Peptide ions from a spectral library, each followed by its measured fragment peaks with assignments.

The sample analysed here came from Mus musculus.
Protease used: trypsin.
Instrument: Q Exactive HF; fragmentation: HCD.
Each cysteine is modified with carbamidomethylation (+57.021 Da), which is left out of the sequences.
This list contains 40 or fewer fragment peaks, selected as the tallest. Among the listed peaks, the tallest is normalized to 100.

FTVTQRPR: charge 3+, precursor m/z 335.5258
70.066 | 7.32% imm(P),
72.082 | 9.67% imm(V),
74.061 | 2.84% imm(T),
84.082 | 2.49%,
86.061 | 2.63%,
86.097 | 3.16%,
101.072 | 1.47% imm(Q),
103.055 | 1.43%,
112.087 | 3.28% imm(R-17),
120.081 | 100.00% imm(F),
129.103 | 2.72%,
147.113 | 2.33%,
173.129 | 15.86% internal TV-28,
175.120 | 4.96% y1,
176.107 | 15.80%,
183.113 | 2.68% internal TV-18,
186.093 | 2.70%,
201.124 | 5.94% internal TV,
209.464 | 1.86%,
209.488 | 3.53%,
221.129 | 11.10% a2,
249.124 | 2.89% b2,
272.173 | 5.28% y2,
278.671 | 1.41% y4^2,
291.168 | 6.73%,
320.682 | 1.35% y5-17^2,
329.194 | 14.07% y5^2,
369.722 | 2.57% y6-18^2,
378.728 | 43.53% y6^2,
407.239 | 7.53%,
411.245 | 1.41% y3-17,
412.232 | 1.41%,
420.247 | 5.91% y7-18^2,
420.743 | 1.52% y7-17^2,
429.252 | 71.00% y7^2,
434.244 | 10.51%,
539.307 | 4.02% y4-17,
640.354 | 11.57% y5-17,
657.383 | 5.41% y5,
701.392 | 1.52%
Reliability: high